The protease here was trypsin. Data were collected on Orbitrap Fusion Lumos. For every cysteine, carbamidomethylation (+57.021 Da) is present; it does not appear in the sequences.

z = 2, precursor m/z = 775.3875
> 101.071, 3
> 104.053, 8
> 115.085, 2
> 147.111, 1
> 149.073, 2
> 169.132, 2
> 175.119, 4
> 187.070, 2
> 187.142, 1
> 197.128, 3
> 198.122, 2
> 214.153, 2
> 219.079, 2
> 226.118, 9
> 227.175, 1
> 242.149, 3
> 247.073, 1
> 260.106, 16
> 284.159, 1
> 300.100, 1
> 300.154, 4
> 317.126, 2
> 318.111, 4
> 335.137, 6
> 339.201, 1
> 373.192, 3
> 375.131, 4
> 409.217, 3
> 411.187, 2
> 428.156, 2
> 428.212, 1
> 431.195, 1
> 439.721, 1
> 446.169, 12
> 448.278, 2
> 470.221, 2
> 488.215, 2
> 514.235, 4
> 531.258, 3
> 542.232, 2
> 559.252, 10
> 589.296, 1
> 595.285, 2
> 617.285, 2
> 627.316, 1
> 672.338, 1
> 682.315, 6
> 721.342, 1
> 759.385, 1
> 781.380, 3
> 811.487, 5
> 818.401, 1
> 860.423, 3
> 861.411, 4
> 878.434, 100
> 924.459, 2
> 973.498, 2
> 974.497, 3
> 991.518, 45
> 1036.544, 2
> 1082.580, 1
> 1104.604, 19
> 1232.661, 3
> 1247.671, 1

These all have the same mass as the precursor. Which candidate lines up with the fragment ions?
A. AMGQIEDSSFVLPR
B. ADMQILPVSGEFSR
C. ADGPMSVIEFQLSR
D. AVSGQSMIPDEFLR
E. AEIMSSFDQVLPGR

The answer is B.

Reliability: 0.99
Peak labels: y1 at 175.119 | y3 at 409.217 | y5 at 595.285 | y6 at 682.315 | y7 at 781.380 | y8 at 878.434 | y8++ at 439.721 | y9 at 991.518 | y10 at 1104.604 | y11 at 1232.661 | b2 at 187.070 | b3 at 318.111 | b4 at 446.169 | b5 at 559.252 | b6 at 672.338 | y8-H2O at 860.423 | y8-NH3 at 861.411 | y9-NH3 at 974.497 | b3-H2O at 300.100 | b4-H2O at 428.156 | b5-NH3 at 542.232 | a5 at 531.258 | int PV-CO at 169.132 | int PV at 197.128 | int QI-CO at 214.153 | int DM-CO at 219.079 | int IL at 227.175 | int QI at 242.149 | int DM at 247.073 | int MQ at 260.106 | int PVS at 284.159 | int MQI at 373.192 | int DMQ at 375.131 | int PVSGE at 470.221 | int DMQI at 488.215 | Imm-Q at 101.071 | Imm-M at 104.053